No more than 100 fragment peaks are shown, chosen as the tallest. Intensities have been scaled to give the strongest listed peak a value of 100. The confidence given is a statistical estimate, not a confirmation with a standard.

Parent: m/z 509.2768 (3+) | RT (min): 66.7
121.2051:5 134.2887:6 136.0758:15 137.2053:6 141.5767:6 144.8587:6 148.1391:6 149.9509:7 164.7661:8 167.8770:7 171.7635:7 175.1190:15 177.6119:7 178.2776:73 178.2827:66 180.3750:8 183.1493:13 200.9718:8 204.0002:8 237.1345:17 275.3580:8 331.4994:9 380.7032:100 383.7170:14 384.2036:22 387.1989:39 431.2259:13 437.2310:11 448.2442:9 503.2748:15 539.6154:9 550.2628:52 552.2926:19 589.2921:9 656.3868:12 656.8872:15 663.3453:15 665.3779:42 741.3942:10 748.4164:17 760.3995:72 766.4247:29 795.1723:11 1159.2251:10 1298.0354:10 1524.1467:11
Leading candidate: VHFPALTPLYPDR
Reliability: 99%
Molecular formula: C73H108N18O18
Calculated mass: 1524.8089 Da
Precursor error: -0.2 ppm
From protein: Transcription termination factor Rho (rho, Q03222)
Protein positions: 133-145
Neutral mass: 1524.809 Da
Order not shown by the fragments: V1-H2, P4-A5, P11-D12
Identified fragments:
136.0758 imm. Y
175.1190 y1
237.1345 b2
380.7032 y6(2+)
383.7170 b7(2+)
384.2036 b3
387.1989 y3
431.2259 y7(2+)
503.2748 p-H2O(3+)
550.2628 y4
552.2926 b5
663.3453 y5
665.3779 b6
748.4164 b7-H2O
760.3995 y6
766.4247 b7

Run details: The biological source of the sample is Bacillus subtilis subsp. subtilis str. 168. Sample conditions: strain: 168; material: cells, soluble proteome; treatment: in-cell crosslinking with DSSO; extract: crosslinked peptides enriched by cation exchange and size exclusion chromatography. Cleaved with trypsin. Spectra from Orbitrap Fusion Lumos.